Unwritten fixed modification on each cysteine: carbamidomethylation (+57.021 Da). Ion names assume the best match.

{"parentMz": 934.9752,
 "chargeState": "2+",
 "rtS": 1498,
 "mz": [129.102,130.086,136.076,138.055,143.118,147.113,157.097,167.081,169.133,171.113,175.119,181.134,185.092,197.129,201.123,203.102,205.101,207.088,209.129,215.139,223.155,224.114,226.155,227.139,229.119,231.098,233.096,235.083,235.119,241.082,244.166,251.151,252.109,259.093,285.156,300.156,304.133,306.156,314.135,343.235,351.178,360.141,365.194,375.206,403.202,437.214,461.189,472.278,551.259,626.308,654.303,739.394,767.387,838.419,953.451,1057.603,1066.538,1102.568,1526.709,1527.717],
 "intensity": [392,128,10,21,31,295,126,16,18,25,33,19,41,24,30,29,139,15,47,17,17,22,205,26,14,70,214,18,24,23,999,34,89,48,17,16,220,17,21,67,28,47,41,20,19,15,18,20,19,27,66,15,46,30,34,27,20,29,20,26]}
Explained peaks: 147.113 -> y1; 244.166 -> y2; 343.235 -> y3; 472.278 -> y4; 1102.568 -> y10; 233.096 -> b2; 304.133 -> b3; 403.202 -> b4; 654.303 -> b6; 767.387 -> b7; 838.419 -> b8; 953.451 -> b9; 1066.538 -> b10; 1526.709 -> b14; 129.102 -> y1-H2O; 130.086 -> y1-NH3; 226.155 -> y2-H2O; 227.139 -> y2-NH3; 626.308 -> b12-NH3(2+); 205.101 -> a2; 375.206 -> a4; 739.394 -> a7; 143.118 -> AV-CO internal; 169.133 -> VP-CO internal; 171.113 -> AV internal; 185.092 -> TT-H2O internal; 197.129 -> VP internal; 201.123 -> DL-CO internal; 203.102 -> TT internal; 215.139 -> LT internal; 223.155 -> HL-CO internal; 224.114 -> NH-CO internal; 229.119 -> DL internal; 231.098 -> TE internal; 241.082 -> EE-H2O internal; 251.151 -> HL internal; 252.109 -> NH internal; 259.093 -> EE internal; 285.156 -> AVN internal; 300.156 -> LAD internal; 351.178 -> VNH internal; 360.141 -> TEE internal; 365.194 -> NHL internal; 437.214 -> HLAD internal; 461.189 -> TTEE internal; 1527.717 -> b14 M+1
Match: TMAVNHLADLTTEEVPK (99%)
Modified residues: none; Mass error: +0.5 ppm; Share of listed intensity explained: 90%; Bond coverage: 12 of 16; Precursor neutral mass: 1867.936 Da; Peptide ends: one end was not made by the enzyme

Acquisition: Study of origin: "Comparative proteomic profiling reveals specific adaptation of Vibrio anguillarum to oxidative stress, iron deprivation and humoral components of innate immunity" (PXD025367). Proteins were proteolysed with trypsin. The instrument was Q Exactive, and the fragmentation method was HCD.